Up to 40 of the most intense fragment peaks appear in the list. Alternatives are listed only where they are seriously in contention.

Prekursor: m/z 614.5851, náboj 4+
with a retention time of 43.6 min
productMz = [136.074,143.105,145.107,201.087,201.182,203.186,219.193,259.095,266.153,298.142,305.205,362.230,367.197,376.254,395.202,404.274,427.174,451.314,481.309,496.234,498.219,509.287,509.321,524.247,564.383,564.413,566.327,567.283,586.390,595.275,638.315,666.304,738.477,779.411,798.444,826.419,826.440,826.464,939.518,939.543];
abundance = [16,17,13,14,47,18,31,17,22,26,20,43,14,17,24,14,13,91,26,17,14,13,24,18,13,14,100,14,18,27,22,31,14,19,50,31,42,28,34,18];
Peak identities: 451.31 = y1; 564.41 = y2; 738.48 = y4; 362.23 = b1; 566.33 = b3; 826.44 = b5; 939.52 = b6; 481.31 = a2; 798.44 = a5; 298.14 = internal-PAE; 498.22 = internal-PAEEA; 595.28 = internal-PPAEEA; 136.07 = imm Y
Peptide: [iTRAQ8plex]-GFGPYLPPAEEAAISSLK[iTRAQ8plex], 90%
Molecular formula: C100[13C]14H179N25[15N]2O32
Calculated mass: 2454.3620 Da
Precursor mass error: -20.6 ppm
Matched intensity: 48%
Bond coverage: 7 of 17
Order taken from the database: F2-G3, P4-Y5, P7-I14

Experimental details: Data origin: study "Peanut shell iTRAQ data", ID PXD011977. Origin (species): Arachis hypogaea. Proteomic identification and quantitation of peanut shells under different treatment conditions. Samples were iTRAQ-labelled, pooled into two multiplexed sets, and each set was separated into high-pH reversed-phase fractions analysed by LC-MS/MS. Recorded for this sample: run type: fraction series; material: shell; extract: high-pH reversed-phase peptide fraction; itraq channels: mixed treatment conditions. Digestion of the proteins employed trypsin. Spectra were acquired on TripleTOF 5600.